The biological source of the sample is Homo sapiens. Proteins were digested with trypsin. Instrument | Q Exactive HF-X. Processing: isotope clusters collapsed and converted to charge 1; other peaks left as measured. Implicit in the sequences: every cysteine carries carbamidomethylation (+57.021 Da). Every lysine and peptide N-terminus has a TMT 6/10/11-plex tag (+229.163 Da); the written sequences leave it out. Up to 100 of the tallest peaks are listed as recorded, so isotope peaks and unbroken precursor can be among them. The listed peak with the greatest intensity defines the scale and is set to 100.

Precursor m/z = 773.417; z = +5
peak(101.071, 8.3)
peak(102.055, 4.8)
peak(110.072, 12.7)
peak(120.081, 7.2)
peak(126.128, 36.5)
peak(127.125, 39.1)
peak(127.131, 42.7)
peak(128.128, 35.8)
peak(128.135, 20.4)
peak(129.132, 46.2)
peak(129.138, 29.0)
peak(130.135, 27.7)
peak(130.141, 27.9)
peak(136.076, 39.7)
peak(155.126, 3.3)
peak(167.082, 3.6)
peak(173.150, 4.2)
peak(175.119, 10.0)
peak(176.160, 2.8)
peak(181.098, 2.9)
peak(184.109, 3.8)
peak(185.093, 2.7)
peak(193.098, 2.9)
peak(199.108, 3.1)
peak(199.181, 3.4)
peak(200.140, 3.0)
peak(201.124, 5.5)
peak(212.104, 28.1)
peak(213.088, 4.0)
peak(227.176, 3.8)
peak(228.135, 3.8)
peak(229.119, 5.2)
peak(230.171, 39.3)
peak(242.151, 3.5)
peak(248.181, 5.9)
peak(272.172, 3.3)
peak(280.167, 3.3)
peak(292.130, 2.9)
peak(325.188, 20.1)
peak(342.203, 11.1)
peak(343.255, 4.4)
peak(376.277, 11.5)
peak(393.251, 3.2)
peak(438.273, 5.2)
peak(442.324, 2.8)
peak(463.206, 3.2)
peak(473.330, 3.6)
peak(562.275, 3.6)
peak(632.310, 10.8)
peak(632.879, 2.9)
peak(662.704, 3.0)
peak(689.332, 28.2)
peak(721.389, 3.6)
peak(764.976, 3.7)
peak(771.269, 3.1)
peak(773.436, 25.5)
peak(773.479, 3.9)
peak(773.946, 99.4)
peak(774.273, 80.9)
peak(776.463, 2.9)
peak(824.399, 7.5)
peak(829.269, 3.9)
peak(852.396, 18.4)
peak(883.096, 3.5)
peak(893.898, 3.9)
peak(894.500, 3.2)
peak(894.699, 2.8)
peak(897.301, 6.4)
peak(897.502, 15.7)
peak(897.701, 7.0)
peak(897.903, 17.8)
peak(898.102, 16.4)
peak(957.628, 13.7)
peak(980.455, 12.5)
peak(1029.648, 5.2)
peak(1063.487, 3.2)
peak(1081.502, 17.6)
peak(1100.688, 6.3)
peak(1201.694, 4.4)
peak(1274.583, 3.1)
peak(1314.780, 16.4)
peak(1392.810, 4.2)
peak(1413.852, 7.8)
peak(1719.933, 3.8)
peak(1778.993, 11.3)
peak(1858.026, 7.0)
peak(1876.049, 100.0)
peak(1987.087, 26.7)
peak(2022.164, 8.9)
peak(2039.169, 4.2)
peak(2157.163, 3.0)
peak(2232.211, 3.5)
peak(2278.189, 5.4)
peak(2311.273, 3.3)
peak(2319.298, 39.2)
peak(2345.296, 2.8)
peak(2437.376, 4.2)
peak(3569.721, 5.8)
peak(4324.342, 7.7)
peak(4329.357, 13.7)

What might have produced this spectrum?
1. DTGEGYQTPNIILDIQPGGNHVIEDSHKK: 99%

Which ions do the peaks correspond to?
- 376.277: y1
- 957.628: y4
- 1201.694: y6
- 1314.780: y7
- 1413.852: y8
- 1778.993: y12
- 1876.049: y13
- 2232.211: y16
- 2345.296: y17
- 632.310: b4
- 689.332: b5
- 852.396: b6
- 980.455: b7
- 1081.502: b8
- 1858.026: y13-18
- 1987.087: y14-17
- 1063.487: b8-18
- 1274.583: b10-18
- 824.399: a6
- 181.098: internal-TP-18
- 184.109: internal-PN-28
- 199.108: internal-TP
- 199.181: internal-II-28
- 200.140: internal-NI-28
- 201.124: internal-LD-28
- 212.104: internal-PN
- 227.176: internal-II
- 228.135: internal-NI
- 229.119: internal-LD
- 242.151: internal-IQ
- 292.130: internal-YQ
- 325.188: internal-PNI
- 342.203: internal-ILD
- 438.273: internal-PNII
- 463.206: internal-PGGNH
- 562.275: internal-PGGNHV
- 101.071: immonium Q
- 102.055: immonium E
- 110.072: immonium H
- 136.076: immonium Y
- 230.171: cleaved tag
- 126.128: reporter
- 127.125: reporter
- 127.131: reporter
- 128.128: reporter
- 128.135: reporter
- 129.132: reporter
- 129.138: reporter
- 130.135: reporter
- 130.141: reporter

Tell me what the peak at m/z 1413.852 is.
It is y8 at m/z 1413.852: the last 8 residues (VIEDSHKK), charge 1+.

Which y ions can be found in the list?
y1, y4, y6, y7, y8, y12, y13, y16 and y17.

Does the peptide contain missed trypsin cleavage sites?
n = 1; after K28.

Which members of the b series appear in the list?
b4, b5, b6, b7 and b8.